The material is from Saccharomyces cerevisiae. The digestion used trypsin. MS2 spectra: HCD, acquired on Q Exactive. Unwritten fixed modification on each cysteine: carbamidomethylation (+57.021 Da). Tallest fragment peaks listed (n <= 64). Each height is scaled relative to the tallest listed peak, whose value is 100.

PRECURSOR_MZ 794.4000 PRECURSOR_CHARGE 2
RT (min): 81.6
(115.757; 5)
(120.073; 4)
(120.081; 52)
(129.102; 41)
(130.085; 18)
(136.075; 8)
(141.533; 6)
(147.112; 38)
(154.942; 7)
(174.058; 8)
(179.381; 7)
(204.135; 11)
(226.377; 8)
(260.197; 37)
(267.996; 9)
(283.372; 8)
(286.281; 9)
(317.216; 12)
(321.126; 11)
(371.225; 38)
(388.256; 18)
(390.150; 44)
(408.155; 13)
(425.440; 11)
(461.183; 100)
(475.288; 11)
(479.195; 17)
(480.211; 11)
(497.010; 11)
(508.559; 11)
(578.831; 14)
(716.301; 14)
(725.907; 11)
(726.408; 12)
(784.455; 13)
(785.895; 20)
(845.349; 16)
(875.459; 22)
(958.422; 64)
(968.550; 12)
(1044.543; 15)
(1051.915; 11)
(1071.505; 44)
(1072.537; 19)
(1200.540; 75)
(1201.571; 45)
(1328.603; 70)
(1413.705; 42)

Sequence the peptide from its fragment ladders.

The precursor m/z of 794.4000 at charge 2+ translates to a neutral mass of 1586.785 Da.

y ions read from the C-terminal end; the starting point is water plus a proton (19.018):
y1 147.112: +128.094 = K
y2 260.197: +113.085 = L/I
y3 388.256: +128.059 = Q
MH+ exceeds the last y ion by 1199.54, corresponding to an open gap

From a start of one proton (1.007), the b ions read from the N-terminal end:
b1 174.058: +173.051 = M with the terminal +42.01
b? 716.301: +542.243 = an open gap
b? 845.349: +129.048 = E
b? 958.422: +113.073 = L/I
b? 1071.505: +113.083 = L/I
b? 1200.540: +129.035 = E
b? 1328.603: +128.063 = Q
Final b -> MH+ less water: 241.18 = a gap, perhaps K + L/I

From these steps alone: (ac)-M[542.243 Da]ELLEQLK. Read L as L or I.

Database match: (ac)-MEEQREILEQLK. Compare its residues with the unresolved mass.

EEQR accounts for the 542.243 gap (calc. 542.245).
Total: 1586.797 Da calculated, 1586.785 Da from the precursor.

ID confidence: good, 90%
Peak assignments: 147.112: y1, 260.197: y2, 388.256: y3, 578.831: y9^2, 174.058: b1, 716.301: b5, 845.349: b6, 958.422: b7, 1071.505: b8, 1200.540: b9, 1328.603: b10, 129.102: y1-H2O, 130.085: y1-NH3, 371.225: y3-NH3, 785.895: precursor-NH3^2